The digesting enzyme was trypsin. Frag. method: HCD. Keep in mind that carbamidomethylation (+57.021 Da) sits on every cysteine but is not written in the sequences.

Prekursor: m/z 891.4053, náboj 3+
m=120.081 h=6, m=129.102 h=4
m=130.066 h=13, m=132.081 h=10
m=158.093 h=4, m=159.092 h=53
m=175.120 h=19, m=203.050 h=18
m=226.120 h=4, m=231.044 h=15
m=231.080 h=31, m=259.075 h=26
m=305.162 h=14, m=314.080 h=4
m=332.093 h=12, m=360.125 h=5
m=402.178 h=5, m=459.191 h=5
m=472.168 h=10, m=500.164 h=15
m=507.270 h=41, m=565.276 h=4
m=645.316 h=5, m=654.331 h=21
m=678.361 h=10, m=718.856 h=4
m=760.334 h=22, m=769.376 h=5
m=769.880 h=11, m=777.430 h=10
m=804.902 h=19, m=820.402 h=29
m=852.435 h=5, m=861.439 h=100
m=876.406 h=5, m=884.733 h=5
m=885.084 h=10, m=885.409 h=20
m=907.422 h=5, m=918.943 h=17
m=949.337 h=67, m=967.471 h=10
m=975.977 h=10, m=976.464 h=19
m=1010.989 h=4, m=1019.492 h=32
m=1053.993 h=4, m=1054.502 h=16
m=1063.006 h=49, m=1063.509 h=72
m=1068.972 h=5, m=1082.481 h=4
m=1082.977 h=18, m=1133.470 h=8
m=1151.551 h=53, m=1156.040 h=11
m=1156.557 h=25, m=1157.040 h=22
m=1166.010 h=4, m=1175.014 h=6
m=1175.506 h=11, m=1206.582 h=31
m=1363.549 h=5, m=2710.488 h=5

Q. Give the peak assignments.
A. 175.120: y1 +R, 507.270: y4 +ANF, 820.402: y7 +PSE, 907.422: y8 +S, 1054.502: y9 +F, 1151.551: y10 +P, 654.331: y11^2+ +R, 718.856: y12^2+ +E, 769.376: y13^2+ +T, 804.902: y14^2+ +A, 861.439: y15^2+ +L, 918.943: y16^2+ +D, 975.977: y17^2+ +N, 1019.492: y18^2+ +S, 1063.006: y19^2+ +S, 1156.040: y20^2+ +W, 1206.582: y21^2+ +T, 158.093: y1-NH3, 305.162: y2-NH3, 852.435: y15-H2O^2+, 967.471: y17-NH3^2+, 1010.989: y18-NH3^2+, 1053.993: y19-H2O^2+, 885.409: p-H2O^3+, 120.081: F immonium, 159.092: W immonium, 1063.509: y19^2+ isotope

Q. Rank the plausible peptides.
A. METWSSNDLATERPFSPSEANFR 90%

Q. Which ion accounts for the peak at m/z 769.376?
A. Ion: y13^2+. m/z: 769.376. Corresponds to the last 13 residues (TERPFSPSEANFR), charge 2+.